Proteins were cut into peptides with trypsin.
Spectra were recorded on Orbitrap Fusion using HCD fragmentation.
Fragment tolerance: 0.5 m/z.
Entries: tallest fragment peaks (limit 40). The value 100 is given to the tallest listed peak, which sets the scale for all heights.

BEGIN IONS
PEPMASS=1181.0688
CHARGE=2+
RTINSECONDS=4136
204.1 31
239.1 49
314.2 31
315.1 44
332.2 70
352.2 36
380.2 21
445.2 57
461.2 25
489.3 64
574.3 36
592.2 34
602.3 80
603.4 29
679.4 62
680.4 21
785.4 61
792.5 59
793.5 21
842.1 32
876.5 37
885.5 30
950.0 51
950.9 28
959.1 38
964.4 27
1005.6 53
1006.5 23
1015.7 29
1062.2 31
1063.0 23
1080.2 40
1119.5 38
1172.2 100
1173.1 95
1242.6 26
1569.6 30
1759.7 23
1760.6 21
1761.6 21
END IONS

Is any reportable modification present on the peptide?
No, there is none to report.

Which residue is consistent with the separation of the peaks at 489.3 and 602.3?
Observed difference: 113.0. Matching residue: leucine or isoleucine (L/I). Residue mass: 113.1.

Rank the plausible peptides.
HTIHIGSGGGSDMFGDISFLQGK [secure, 99%]

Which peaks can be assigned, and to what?
y2 204.1, b2 239.1, y3-H2O 314.2, y3-NH3 315.1, y3 332.2, b3 352.2, y4 445.2, a4 461.2, b4 489.3, y5-H2O or a5 574.3, y5 592.2, b5 602.3, b5 M+1 603.4, y6 679.4, y6 M+1 680.4, b16++ or b8-H2O 785.4, y7 792.5, y7 M+1 793.5, b17++ 842.1, b18++ 885.5, b19++ 959.1, y9 964.4, y20++ 1005.6, b20++ 1015.7, y21++ 1062.2, b12 1119.5, precursor-H2O++ 1172.2, y11 1242.6, b16 1569.6, y18 1759.7, y18 M+1 1760.6

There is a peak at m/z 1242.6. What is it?
The peak at m/z 1242.6 is assigned to y11, which represents the last 11 residues (MFGDISFLQGK), charge 1+.